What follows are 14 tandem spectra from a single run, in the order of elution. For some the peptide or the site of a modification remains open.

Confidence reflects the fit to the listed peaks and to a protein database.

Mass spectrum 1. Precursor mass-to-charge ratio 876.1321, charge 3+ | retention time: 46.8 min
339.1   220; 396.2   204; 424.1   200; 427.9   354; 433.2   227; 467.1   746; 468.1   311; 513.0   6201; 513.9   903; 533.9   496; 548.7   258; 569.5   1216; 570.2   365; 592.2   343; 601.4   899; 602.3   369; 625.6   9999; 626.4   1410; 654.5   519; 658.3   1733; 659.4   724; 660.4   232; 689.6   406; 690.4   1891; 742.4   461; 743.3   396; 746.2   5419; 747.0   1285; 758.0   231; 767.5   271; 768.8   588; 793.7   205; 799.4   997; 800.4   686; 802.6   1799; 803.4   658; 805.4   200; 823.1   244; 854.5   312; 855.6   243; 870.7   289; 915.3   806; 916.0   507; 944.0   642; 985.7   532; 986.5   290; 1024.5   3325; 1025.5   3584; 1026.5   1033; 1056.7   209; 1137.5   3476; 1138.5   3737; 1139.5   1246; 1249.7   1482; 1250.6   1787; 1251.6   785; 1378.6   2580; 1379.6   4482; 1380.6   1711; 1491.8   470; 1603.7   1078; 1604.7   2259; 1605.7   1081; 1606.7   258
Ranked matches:
1. (+229.16)-DAPGRAGGGGAARSVSPSPSVLSEGR as its M+2 isotope, 0.25
2. (+229.16)-YFLQGMGYIASASM(+15.99)TRLARSR as its M+2 isotope, 0.10
3. anything else, 0.65
More than one sequence is compatible with the scan.
Neutral mass: 2625.374 Da (M+2 peak)
Fragment annotation for the first candidate: 513.0 = b3, 513.9 = b3 iso1, 533.9 = y16(3+), 548.7 = b11(2+), 570.2 = b4, 746.2 = b15-H2O(2+), 1025.5 = b10, 1026.5 = b10 iso1

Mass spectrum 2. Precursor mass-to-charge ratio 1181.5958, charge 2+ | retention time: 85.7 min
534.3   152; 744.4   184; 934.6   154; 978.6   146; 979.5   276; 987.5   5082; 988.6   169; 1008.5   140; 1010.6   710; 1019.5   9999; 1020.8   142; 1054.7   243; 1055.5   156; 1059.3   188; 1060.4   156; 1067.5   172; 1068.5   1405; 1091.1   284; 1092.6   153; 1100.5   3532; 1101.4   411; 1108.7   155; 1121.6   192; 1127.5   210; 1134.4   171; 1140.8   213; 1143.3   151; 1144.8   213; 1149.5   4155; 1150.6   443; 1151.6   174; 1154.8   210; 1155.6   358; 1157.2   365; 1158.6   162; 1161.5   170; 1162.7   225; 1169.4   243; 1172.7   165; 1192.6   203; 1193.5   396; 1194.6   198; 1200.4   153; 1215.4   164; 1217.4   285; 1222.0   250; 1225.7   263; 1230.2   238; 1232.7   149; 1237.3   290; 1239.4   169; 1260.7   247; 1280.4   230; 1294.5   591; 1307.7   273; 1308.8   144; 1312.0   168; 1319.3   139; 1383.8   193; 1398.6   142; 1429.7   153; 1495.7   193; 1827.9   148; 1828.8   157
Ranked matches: not identified
Neutral mass: 2361.177 Da

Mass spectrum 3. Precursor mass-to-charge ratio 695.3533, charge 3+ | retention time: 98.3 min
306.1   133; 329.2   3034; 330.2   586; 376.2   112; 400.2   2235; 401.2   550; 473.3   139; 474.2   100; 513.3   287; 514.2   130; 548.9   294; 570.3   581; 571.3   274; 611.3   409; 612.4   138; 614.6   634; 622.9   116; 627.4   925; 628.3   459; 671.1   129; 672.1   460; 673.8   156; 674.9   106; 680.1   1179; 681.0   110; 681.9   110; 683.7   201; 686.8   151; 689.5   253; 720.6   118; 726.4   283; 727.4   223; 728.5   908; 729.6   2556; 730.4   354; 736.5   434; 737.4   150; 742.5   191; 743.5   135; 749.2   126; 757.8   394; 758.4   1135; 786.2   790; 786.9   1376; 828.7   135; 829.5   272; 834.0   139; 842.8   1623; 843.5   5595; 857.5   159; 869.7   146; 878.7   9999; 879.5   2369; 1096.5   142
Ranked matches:
1. (+229.16)-R(+0.98)SYVSSGEMMVGGLAPGR, 0.90
Mods: a TMT 6/10/11-plex tag on the N-terminus and citrullination on R1 | Calculated mass: 2083.0393 Da | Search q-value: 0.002 | Neutral mass: 2083.038 Da
Fragment annotation: 329.2 = y3, 400.2 = y4, 401.2 = y4 iso1, 513.3 = y5, 514.2 = y5 iso1, 548.9 = b8(2+), 570.3 = y6, 571.3 = y6 iso1, 614.6 = b9(2+), 627.4 = y7, 628.3 = y7 iso1, 680.1 = b10(2+), 689.5 = precursor-H2O(3+), 726.4 = y8, 729.6 = b11(2+), 736.5 = b4, 737.4 = b4 iso1, 757.8 = b12(2+), 786.2 = b13(2+), 842.8 = b14(2+), 878.7 = b15(2+)

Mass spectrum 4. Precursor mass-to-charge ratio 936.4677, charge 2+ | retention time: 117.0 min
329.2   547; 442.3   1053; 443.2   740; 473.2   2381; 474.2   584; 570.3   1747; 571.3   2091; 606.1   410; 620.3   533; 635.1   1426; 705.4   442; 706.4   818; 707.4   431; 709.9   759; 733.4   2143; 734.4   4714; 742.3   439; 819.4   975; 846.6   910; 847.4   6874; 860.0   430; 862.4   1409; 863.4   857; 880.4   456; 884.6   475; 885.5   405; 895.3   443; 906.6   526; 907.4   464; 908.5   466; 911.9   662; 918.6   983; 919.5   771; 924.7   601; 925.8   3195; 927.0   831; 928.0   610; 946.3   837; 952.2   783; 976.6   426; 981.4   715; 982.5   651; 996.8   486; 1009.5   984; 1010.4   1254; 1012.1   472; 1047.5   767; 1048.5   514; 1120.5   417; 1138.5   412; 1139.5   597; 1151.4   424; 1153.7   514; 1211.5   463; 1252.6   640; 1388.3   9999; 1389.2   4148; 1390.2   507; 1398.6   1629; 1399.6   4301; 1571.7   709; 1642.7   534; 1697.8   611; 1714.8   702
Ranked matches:
1. (+229.16)-AGDFLEAN(+0.98)YMNLQR, 0.60
2. (+229.16)-AGDFLEANYMNLQ(+0.98)R, 0.10
3. (+229.16)-AGDFLEANYMN(+0.98)LQR, 0.05
4. anything else, 0.25
Same sequence; the site is what is uncertain.
Neutral mass: 1870.921 Da
Fragment annotation for the first candidate: 473.2 = b3, 474.2 = b3 iso1, 570.3 = y9(2+), 620.3 = b4, 705.4 = a5, 733.4 = b5, 862.4 = b6, 863.4 = b6 iso1, 1010.4 = y8, 1139.5 = y9, 1211.5 = b9, 1252.6 = y10, 1399.6 = y11, 1571.7 = y13, 1697.8 = b13

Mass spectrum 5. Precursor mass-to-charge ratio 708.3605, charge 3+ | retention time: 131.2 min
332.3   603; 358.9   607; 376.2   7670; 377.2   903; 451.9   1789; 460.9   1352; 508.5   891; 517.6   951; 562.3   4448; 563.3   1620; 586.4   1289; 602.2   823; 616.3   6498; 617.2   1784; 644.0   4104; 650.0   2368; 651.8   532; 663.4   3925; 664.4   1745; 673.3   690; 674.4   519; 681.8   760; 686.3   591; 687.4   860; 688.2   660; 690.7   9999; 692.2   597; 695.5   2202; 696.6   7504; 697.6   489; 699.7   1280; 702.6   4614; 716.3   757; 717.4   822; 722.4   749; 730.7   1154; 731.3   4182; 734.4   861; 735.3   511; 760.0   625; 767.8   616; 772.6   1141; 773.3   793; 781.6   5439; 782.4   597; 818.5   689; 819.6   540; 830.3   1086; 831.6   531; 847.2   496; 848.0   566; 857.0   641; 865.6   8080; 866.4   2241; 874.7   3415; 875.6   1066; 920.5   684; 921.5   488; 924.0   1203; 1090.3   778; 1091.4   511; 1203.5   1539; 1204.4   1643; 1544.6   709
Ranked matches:
1. ASTPNGYDNGIIWATWK(+229.16), 0.85
2. anything else, 0.15
Mods: a TMT 6/10/11-plex tag on K17 | Calculated mass: 2122.0686 Da | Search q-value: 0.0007 | Neutral mass: 2122.060 Da
Fragment annotation: 332.3 = y3(2+), 376.2 = y1, 377.2 = y1 iso1, 451.9 = b9-H2O(2+) or y5-H2O(2+), 460.9 = b9(2+) or y5(2+), 517.6 = y6(2+), 562.3 = y2, 563.3 = y2 iso1, 602.2 = b12(2+) or y8(2+), 663.4 = y3, 664.4 = y3 iso1, 673.3 = b7-H2O, 686.3 = b13-H2O(2+), 695.5 = b13(2+), 702.6 = precursor-H2O(3+), 716.3 = y4-H2O, 731.3 = b14(2+), 734.4 = y4, 735.3 = y4 iso1, 772.6 = b15-H2O(2+), 781.6 = b15(2+), 865.6 = b16-H2O(2+), 874.7 = b16(2+), 920.5 = y5, 921.5 = y5 iso1, 1090.3 = b11, 1091.4 = b11 iso1, 1203.5 = b12, 1544.6 = b15-NH3

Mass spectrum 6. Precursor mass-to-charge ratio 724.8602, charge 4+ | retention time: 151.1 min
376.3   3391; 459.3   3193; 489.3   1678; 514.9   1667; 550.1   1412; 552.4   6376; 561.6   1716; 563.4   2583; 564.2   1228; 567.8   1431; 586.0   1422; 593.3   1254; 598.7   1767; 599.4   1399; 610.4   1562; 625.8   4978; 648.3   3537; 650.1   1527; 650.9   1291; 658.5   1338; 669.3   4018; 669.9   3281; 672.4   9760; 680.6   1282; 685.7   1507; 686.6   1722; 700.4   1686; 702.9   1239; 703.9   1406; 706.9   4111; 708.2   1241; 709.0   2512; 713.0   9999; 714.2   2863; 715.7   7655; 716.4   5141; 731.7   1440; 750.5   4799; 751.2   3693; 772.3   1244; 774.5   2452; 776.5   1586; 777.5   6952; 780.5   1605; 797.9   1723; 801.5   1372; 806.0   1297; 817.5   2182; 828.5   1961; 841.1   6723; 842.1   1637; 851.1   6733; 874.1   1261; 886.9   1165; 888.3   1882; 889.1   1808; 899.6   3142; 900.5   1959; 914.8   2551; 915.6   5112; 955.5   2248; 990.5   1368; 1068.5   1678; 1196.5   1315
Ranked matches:
1. AQELQQTGVLGAFESSFWHM(+15.99)QEK(+229.16), 0.99
Mods: oxidation on M20 and a TMT 6/10/11-plex tag on K23 | Calculated mass: 2895.4064 Da | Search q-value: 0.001 | Neutral mass: 2895.412 Da
Fragment annotation: 376.3 = y1, 459.3 = y5(2+), 563.4 = b11(2+), 567.8 = y11(3+), 625.8 = y7(2+), 648.3 = y14(3+), 669.3 = y8(2+), 672.4 = b13(2+), 713.0 = y9(2+), 777.5 = y10(2+), 780.5 = y4 or b15(2+), 851.1 = y11(2+), 914.8 = y13(2+), 955.5 = b9, 990.5 = b18(2+), 1068.5 = b10, 1196.5 = b12 or b21(2+)

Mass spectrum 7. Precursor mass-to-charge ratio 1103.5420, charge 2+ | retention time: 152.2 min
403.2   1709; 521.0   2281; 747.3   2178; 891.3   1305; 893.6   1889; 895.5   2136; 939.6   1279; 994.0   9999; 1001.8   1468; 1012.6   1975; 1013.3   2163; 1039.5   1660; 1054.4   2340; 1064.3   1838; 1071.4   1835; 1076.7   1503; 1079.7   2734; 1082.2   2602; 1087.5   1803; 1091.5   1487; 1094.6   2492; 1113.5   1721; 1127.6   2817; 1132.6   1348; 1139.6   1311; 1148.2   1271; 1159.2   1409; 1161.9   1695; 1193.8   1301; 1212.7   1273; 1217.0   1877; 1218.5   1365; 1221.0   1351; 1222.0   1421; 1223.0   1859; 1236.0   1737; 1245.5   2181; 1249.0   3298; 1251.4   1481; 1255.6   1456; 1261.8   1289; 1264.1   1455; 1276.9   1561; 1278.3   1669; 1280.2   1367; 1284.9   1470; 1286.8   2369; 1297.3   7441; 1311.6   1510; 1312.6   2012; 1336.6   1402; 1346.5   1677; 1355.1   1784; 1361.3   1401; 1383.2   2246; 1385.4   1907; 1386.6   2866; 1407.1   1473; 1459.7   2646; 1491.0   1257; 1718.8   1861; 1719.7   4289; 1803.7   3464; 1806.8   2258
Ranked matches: no confident match
Neutral mass: 2205.069 Da

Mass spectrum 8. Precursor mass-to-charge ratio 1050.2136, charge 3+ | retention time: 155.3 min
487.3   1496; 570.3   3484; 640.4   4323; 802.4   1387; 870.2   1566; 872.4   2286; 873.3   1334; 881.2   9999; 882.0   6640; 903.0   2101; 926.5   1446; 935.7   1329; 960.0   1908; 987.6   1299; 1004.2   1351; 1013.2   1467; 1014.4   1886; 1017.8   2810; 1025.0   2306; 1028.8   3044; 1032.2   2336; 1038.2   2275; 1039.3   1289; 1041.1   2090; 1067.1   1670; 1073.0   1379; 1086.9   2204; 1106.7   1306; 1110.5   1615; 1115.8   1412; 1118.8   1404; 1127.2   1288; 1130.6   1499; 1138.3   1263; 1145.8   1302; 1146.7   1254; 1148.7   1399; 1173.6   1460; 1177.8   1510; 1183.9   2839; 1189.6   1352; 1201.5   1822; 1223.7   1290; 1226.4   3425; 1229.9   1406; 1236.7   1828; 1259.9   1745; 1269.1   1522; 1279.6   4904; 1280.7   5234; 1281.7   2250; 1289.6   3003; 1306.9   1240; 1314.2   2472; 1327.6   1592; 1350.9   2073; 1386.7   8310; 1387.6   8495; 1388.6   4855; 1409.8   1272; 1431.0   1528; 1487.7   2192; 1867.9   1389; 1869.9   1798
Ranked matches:
1. (+229.16)-INLPPSTGC(+57.02)GC(+57.02)PPGTEPPVLASEVQALR as its M+2 isotope, 0.85
2. anything else, 0.15
Mods: a TMT 6/10/11-plex tag on the N-terminus, carbamidomethylation on C9 and carbamidomethylation on C11 | Calculated mass: 3145.6103 Da | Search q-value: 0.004 | Neutral mass: 3147.619 Da (M+2 peak)
Fragment annotation: 487.3 = y4, 570.3 = b3, 640.4 = y12(2+), 802.4 = y7, 870.2 = b15(2+), 881.2 = y17(2+), 1148.7 = y22(2+), 1226.4 = b10, 1279.6 = y12, 1289.6 = y25(2+), 1386.7 = b11, 1387.6 = b11 iso1, 1867.9 = b16

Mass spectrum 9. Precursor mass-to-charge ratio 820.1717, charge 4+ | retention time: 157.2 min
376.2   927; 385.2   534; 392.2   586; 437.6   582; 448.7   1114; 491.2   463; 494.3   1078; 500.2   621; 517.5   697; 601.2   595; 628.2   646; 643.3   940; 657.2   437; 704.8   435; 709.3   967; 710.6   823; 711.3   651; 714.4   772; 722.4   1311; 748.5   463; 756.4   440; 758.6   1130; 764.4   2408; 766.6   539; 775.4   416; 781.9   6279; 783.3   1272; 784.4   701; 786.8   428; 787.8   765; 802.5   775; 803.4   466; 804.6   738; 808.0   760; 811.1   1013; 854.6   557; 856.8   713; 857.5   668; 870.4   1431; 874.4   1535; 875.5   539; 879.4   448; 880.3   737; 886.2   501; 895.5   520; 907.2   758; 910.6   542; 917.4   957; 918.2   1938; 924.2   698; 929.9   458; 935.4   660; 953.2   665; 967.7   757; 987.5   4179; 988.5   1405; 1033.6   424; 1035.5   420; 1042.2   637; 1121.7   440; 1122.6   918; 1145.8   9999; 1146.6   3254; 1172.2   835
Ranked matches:
1. (+229.16)-DAQGLC(+57.02)IPC(+57.02)QAGEPGLLVGQINQQDPLR as its M+1 isotope, 0.85
2. anything else, 0.15
Mods: a TMT 6/10/11-plex tag on the N-terminus, carbamidomethylation on C6 and carbamidomethylation on C9 | Calculated mass: 3275.6594 Da | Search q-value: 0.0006 | Neutral mass: 3276.658 Da (M+1 peak)
Fragment annotation: 385.2 = y3, 494.3 = b7(2+), 500.2 = y4, 601.2 = b4, 628.2 = y5, 714.4 = b5, 722.4 = b11(2+), 756.4 = y6, 870.4 = y7, 874.4 = b6, 875.5 = b6 iso1, 917.4 = y17(2+), 953.2 = y18(2+), 987.5 = b7, 988.5 = b7 iso1, 1145.8 = y21(2+)

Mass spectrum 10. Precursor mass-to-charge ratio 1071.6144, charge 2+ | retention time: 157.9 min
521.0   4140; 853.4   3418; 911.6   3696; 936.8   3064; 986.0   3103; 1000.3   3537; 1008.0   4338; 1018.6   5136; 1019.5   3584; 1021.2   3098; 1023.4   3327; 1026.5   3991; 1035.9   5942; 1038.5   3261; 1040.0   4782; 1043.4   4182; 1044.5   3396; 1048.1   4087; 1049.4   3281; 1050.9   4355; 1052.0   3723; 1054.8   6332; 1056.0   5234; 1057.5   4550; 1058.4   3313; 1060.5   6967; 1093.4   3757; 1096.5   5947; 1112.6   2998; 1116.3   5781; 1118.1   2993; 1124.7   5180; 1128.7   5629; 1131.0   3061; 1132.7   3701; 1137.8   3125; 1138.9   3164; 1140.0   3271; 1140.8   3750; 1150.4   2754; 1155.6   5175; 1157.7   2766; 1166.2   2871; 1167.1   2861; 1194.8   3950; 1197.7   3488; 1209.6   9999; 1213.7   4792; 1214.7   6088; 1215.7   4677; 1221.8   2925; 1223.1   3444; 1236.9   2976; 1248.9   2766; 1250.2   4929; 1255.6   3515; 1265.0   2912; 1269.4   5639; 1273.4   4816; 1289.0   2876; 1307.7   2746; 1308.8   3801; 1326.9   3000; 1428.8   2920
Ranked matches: unknown
Neutral mass: 2141.214 Da

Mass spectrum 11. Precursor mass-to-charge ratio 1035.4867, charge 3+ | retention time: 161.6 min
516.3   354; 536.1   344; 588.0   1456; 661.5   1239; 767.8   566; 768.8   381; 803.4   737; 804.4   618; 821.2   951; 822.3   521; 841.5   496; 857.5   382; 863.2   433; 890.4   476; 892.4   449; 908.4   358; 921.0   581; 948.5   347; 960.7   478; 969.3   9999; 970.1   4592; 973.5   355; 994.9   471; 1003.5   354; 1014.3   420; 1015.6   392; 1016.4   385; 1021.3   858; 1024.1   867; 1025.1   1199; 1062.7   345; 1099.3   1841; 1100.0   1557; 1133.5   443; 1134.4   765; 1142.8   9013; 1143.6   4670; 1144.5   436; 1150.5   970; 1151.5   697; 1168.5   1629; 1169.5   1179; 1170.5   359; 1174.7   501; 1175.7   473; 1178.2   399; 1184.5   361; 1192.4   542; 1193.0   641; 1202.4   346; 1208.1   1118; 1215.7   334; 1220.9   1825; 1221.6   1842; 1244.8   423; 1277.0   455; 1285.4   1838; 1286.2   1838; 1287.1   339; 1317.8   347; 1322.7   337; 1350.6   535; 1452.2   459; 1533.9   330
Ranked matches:
1. DFSSVEGVSMEPGTFNVFPC(+57.02)YQLHK(+229.16), 0.90
Mods: carbamidomethylation on C20 and a TMT 6/10/11-plex tag on K25 | Calculated mass: 3103.4622 Da | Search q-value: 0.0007 | Neutral mass: 3103.438 Da
Fragment annotation: 536.1 = b5, 588.0 = y7(2+), 661.5 = y8(2+) or b13(2+), 803.4 = b8-H2O, 821.2 = b8, 822.3 = b8 iso1, 841.5 = y11(2+), 908.4 = b9, 969.3 = y14(2+), 1021.3 = b10-H2O, 1099.3 = y16(2+), 1142.8 = y17(2+), 1150.5 = b11-H2O, 1151.5 = b11-H2O iso1, 1168.5 = b11, 1169.5 = b11 iso1, 1174.7 = y7, 1220.9 = y19(2+), 1285.4 = y20(2+), 1322.7 = b13

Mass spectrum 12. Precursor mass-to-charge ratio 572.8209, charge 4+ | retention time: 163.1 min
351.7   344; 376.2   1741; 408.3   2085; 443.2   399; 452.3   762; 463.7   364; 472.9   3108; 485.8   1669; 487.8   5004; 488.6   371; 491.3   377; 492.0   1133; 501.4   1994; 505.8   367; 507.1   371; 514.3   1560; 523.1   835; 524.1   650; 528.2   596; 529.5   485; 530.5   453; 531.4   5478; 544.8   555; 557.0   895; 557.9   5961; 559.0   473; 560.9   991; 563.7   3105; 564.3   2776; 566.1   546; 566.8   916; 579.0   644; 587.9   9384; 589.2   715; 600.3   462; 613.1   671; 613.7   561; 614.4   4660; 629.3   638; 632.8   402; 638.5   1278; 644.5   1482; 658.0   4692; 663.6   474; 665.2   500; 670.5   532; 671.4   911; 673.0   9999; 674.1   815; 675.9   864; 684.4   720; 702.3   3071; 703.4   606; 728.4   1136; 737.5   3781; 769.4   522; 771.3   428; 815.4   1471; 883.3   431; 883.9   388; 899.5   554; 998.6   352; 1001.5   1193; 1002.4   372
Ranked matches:
1. (+229.16)-TIEEIEGLISAHDQFK(+229.16), 0.99
Mods: a TMT 6/10/11-plex tag on the N-terminus and a TMT 6/10/11-plex tag on K16 | Calculated mass: 2287.2466 Da | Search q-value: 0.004 | Neutral mass: 2287.254 Da
Fragment annotation: 376.2 = y1, 408.3 = b5(2+), 472.9 = b6(2+), 487.8 = y6(2+), 492.0 = y11(3+), 501.4 = b7(2+), 523.1 = y2, 531.4 = y7(2+), 557.9 = b8(2+), 587.9 = y8(2+), 614.4 = b9(2+), 644.5 = y9(2+), 658.0 = b10(2+), 673.0 = y10(2+), 702.3 = b4, 703.4 = b4 iso1, 728.4 = y11-H2O(2+), 737.5 = y11(2+), 815.4 = b5, 1001.5 = b7, 1002.4 = b7 iso1

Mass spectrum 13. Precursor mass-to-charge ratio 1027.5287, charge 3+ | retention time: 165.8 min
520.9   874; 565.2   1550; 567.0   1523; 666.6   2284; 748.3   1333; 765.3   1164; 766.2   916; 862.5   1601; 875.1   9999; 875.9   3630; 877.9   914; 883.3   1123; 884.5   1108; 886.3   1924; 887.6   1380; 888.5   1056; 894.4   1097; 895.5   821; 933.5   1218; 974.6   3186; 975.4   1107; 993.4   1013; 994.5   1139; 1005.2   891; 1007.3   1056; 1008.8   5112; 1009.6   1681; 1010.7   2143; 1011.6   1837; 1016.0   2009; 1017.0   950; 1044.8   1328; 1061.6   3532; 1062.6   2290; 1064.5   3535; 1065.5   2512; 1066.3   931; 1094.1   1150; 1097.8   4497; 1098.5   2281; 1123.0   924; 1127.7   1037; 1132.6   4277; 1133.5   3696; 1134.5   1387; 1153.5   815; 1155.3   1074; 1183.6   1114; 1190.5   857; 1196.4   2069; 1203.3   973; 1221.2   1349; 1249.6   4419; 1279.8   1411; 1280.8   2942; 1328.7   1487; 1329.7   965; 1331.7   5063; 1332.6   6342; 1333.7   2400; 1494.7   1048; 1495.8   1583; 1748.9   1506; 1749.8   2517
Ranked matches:
1. (+229.16)-VSGELFAQAPVEQ(+0.98)YPGIAVETVTDSSR, 0.40
2. (+229.16)-VSGELFAQ(+0.98)APVEQYPGIAVETVTDSSR, 0.25
3. (+229.16)-VSGELFAQAPVEQYPGIAVETVTDSSR as its M+1 isotope, 0.20
4. anything else, 0.15
Neutral mass: 3079.564 Da
Fragment annotation for the first candidate: 565.2 = y5, 666.6 = y13(2+), 748.3 = y14(2+) or y7-NH3, 765.3 = y7, 862.5 = b6, 875.1 = b14(2+), 894.4 = y8, 933.5 = b7, 974.6 = y18(2+), 993.4 = y9, 1008.8 = b17(2+), 1010.7 = y19(2+), 1044.8 = b18(2+), 1061.6 = b8, 1062.6 = b8 iso1, 1064.5 = y10, 1065.5 = y10 iso1, 1094.1 = b19(2+), 1132.6 = b9, 1133.5 = b9 iso1, 1183.6 = y22(2+), 1249.6 = b22-H2O(2+), 1328.7 = b11, 1329.7 = b11 iso1, 1331.7 = y13, 1494.7 = y14, 1749.8 = b14

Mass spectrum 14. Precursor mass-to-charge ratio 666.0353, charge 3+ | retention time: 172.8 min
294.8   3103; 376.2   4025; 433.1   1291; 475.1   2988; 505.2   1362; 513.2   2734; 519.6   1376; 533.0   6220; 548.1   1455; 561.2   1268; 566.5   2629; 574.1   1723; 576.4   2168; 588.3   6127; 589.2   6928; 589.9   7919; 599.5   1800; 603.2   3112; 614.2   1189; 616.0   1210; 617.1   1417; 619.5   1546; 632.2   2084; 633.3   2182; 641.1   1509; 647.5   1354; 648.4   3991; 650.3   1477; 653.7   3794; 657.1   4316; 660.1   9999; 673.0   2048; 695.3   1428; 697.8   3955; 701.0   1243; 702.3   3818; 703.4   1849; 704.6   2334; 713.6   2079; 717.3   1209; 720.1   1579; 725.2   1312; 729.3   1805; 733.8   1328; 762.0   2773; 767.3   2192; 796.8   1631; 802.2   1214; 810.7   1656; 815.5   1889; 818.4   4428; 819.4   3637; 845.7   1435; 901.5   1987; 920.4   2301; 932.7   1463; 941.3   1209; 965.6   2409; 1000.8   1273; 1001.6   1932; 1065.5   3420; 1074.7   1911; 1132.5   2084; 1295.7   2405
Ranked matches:
1. (+229.16)-SLGIIMGYIDDPDK(+229.16) as its M+1 isotope, 0.99
Mods: a TMT 6/10/11-plex tag on the N-terminus and a TMT 6/10/11-plex tag on K14 | Calculated mass: 1994.0800 Da | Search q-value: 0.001 | Neutral mass: 1995.084 Da (M+1 peak)
Fragment annotation: 294.8 = y3(2+), 376.2 = y1, 533.0 = b8(2+), 548.1 = y7(2+), 576.4 = y8(2+), 588.3 = y3, 589.2 = b9(2+), 704.6 = b11(2+), 810.7 = b13(2+), 818.4 = y5, 901.5 = b7

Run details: The sample is from Homo sapiens. Proteolysis: trypsin. Instrument = Orbitrap Fusion; fragmentation = CID. Low-resolution MS/MS; allow 0.5 m/z on fragment masses.